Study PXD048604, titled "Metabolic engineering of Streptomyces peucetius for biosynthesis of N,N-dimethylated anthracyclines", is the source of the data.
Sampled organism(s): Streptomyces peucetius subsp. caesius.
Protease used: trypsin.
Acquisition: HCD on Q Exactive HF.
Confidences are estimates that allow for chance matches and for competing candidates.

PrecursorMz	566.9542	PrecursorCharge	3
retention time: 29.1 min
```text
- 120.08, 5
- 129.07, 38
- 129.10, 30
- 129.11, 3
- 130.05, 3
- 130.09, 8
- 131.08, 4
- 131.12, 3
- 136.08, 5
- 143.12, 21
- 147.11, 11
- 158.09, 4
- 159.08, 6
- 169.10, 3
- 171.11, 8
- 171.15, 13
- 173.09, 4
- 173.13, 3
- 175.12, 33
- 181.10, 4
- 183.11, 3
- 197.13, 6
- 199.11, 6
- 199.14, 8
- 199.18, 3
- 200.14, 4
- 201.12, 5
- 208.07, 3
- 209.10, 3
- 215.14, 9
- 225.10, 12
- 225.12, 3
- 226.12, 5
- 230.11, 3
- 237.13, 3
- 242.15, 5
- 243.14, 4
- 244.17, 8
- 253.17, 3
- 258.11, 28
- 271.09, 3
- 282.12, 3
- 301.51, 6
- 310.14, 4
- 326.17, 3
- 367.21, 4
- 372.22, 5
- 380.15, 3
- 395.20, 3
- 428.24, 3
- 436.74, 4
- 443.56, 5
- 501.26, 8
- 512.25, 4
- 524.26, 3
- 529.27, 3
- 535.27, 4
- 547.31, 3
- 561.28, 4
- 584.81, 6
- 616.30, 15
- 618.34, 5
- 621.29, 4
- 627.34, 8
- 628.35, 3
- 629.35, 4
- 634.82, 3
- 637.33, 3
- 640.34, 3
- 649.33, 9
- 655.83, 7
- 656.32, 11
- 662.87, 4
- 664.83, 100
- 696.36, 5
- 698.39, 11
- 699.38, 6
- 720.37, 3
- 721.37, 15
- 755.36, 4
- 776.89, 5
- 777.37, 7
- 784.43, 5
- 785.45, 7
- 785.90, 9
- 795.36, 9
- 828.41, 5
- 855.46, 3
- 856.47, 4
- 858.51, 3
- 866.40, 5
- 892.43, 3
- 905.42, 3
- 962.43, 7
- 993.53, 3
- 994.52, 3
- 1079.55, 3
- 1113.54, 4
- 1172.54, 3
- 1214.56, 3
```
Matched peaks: b2 = 129.07, imm. R = 129.11, internal VA-CO = 143.12, y1-NH3 = 158.09, internal VA = 171.11, y1 = 175.12, internal PT-H2O = 181.10, internal PT = 199.11, internal EL-CO = 215.14, internal EL-H2O = 225.12, a3 = 230.11, internal EL = 243.14, b3 = 258.11, y6^2 = 372.22, y3-NH3 = 428.24, y7^2 = 436.74, y8^2 = 501.26, p-NH3^3 = 561.28, y10^2 = 616.30, y5-NH3 = 627.34, y11-H2O^2 = 655.83, y11-NH3^2 = 656.32, y11^2 = 664.83, y12^2 = 721.37, y13-H2O^2 = 776.89, y13^2 = 785.90, y9-NH3 = 1113.54, y10-NH3 = 1214.56
Match: GAELPTEEEVAQNRR
Match probability: 0.99
Competing matches: none found
Mods: none
Molecular formula: C69H115N23O27
Explained intensity: 50%
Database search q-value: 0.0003
Measured neutral mass: 1697.841 Da
Order not shown by the fragments: G1-A2, T6-E7, V10-R14
Likely co-fragmented peptide: ERPEPADAVEVASRPEPQER, 4+, precursor 566.28. Ions: b4 = 512.25, y4 = 529.27, y6 = 755.36, b7 = 795.36, b8 = 866.40